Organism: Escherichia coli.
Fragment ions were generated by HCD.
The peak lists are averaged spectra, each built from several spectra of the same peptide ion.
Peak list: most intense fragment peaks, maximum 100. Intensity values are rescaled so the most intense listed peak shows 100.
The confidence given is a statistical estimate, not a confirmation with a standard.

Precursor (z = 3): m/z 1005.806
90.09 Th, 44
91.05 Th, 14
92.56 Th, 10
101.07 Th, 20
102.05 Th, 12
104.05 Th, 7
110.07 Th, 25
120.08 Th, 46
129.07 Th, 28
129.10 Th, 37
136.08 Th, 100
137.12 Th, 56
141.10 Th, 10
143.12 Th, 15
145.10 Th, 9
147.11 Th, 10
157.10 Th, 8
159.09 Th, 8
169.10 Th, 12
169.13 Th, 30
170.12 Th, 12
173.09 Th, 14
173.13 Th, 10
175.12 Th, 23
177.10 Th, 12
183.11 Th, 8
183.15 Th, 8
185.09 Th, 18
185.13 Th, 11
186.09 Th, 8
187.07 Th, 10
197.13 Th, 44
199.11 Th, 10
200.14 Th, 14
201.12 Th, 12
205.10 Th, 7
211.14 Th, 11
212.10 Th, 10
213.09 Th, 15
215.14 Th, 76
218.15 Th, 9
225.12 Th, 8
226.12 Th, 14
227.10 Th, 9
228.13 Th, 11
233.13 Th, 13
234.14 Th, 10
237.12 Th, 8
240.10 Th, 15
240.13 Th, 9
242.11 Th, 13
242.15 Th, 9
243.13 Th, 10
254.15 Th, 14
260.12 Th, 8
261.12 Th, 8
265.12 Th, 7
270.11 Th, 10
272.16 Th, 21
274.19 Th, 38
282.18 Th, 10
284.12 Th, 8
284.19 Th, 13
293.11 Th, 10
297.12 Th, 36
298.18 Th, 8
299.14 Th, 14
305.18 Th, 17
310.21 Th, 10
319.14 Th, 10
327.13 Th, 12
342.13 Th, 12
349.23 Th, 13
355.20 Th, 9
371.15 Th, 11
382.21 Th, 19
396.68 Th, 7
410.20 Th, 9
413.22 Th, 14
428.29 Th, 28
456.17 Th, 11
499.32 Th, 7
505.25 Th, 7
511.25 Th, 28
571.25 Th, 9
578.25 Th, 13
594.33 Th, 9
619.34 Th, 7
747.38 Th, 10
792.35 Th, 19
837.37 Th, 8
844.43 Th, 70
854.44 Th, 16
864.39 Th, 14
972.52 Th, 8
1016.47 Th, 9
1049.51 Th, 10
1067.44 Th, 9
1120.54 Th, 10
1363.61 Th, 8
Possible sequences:
  E(-18.01)QGLTPVLCIGETEAENEAGKTEEVC(+57.02)AR (0.90)
Chemical formula: C124H203N35O48S2
Calculated monoisotopic mass: 3014.3961 Da
Intensity explained: 14%
Backbone bonds with an ion: 10 of 27
Source protein: Triosephosphate isomerase (tpiA, P0A858)
Location: 118-145
Protein's organism: Escherichia coli
Order not fixed by the main ion series: E1-Q2, P6-E16, N17-E18, G20-K21, T22-E24, V25-A27
Ion assignments:
101.07: imm Q
102.05: imm E
175.12: y1
212.10: a2
240.10: b2
297.12: b3
382.21: a4
410.20: b4
505.25: y4
511.25: b5
864.39: y7
1049.51: y9
1120.54: y10
1363.61: y12